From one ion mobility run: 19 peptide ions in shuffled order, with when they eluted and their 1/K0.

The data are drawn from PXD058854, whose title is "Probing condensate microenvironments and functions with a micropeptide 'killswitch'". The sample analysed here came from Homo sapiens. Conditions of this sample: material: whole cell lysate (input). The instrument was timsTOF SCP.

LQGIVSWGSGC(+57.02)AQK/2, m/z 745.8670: 33.3 min, 1/K0 1.025
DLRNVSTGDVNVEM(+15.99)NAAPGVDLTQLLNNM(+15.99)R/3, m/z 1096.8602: 48.8 min, 1/K0 1.069
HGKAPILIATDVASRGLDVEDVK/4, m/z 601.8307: 39.9 min, 1/K0 0.908
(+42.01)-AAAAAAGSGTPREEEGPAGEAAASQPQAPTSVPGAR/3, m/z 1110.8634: 29.1 min, 1/K0 1.125
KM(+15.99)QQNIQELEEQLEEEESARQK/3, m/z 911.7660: 35.5 min, 1/K0 1.108
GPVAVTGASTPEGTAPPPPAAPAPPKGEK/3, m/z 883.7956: 27.0 min, 1/K0 0.983
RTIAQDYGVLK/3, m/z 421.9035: 25.5 min, 1/K0 0.730
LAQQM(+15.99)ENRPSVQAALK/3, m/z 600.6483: 24.2 min, 1/K0 0.853
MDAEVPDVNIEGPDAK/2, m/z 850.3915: 35.2 min, 1/K0 1.055
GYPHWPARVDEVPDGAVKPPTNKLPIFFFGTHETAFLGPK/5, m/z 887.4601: 51.1 min, 1/K0 1.084
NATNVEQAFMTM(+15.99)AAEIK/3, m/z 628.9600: 58.1 min, 1/K0 0.891
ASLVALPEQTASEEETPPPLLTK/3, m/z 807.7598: 46.0 min, 1/K0 1.016
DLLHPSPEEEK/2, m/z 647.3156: 22.4 min, 1/K0 0.954
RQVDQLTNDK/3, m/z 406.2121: 12.2 min, 1/K0 0.694
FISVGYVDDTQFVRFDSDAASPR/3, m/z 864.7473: 46.5 min, 1/K0 1.106
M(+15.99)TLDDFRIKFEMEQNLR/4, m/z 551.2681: 42.1 min, 1/K0 0.840
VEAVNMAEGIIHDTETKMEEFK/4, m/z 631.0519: 54.6 min, 1/K0 0.905
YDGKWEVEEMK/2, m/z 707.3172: 26.2 min, 1/K0 0.970
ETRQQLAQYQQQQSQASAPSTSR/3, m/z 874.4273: 16.4 min, 1/K0 0.956